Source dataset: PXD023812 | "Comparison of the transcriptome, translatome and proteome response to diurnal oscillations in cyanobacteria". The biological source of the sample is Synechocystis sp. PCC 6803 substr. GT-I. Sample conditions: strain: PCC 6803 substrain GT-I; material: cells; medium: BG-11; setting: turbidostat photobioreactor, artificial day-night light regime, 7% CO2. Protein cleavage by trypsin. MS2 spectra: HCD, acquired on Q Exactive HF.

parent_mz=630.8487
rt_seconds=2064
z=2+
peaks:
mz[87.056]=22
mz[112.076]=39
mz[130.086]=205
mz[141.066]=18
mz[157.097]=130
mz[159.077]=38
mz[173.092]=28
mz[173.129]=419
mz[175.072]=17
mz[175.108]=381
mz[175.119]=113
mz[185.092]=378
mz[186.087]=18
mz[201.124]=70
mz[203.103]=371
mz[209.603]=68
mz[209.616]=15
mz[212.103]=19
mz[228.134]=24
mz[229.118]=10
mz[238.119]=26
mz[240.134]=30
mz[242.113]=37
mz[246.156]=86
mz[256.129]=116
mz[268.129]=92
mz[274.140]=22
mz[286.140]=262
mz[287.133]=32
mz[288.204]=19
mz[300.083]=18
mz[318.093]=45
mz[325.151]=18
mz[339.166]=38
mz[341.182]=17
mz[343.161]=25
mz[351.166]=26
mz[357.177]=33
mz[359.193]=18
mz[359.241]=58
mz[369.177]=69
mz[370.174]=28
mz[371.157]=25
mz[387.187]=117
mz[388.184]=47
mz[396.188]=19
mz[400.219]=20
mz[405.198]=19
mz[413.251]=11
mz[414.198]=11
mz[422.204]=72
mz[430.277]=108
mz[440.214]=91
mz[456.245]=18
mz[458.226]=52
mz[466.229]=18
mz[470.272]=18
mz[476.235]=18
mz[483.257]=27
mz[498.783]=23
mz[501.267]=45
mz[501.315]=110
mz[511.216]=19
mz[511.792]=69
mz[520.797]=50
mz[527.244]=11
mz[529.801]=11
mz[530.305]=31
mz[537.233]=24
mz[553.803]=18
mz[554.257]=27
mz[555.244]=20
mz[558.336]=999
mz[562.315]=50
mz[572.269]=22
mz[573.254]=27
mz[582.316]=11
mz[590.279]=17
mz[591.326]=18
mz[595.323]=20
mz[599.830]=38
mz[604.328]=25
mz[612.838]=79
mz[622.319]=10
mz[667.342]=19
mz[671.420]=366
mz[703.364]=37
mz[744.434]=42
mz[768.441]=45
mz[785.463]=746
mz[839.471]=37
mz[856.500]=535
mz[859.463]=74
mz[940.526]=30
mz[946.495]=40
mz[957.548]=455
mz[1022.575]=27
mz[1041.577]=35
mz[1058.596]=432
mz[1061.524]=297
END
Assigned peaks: 87.056 (imm(N)); 173.092 (TA internal); 175.108 (a2+); 175.119 (y1+); 185.092 (b2-H2O+); 186.087 (AN internal); 203.103 (b2+); 228.134 (NL internal); 246.156 (y2+); 256.129 (TTA-H2O internal); 274.140 (TTA internal); 286.140 (b3-H2O+); 287.133 (TAN internal); 359.241 (y3+); 387.187 (b4-H2O+); 388.184 (TTAN internal); 400.219 (TANL internal); 405.198 (b4+); 413.251 (y4-NH3+); 430.277 (y4+); 458.226 (b5-H2O+); 470.272 (y10-H2O++); 476.235 (b5+); 501.315 (y5+); 520.797 (y11-H2O++); 529.801 (y11++); 558.336 (y6+); 572.269 (b6-H2O+); 573.254 (b6-NH3+); 590.279 (b6+); 671.420 (y7+); 703.364 (b7+); 768.441 (y8-NH3+); 785.463 (y8+); 839.471 (y9-NH3+); 856.500 (y9+); 940.526 (y10-NH3+); 957.548 (y10+); 1041.577 (y11-NH3+); 1058.596 (y11+)
Likeliest peptide: TTTTANLGAALAR (firm, 99%)
Mods: none
Chemical formula: C52H93N17O19
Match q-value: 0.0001
Protein match: Septum site-determining protein MinD (minD, Q55900)
Position in protein: 17-29
Protein's organism: Synechocystis sp.
Measured neutral mass: 1259.683 Da
Stretches of unproven order: none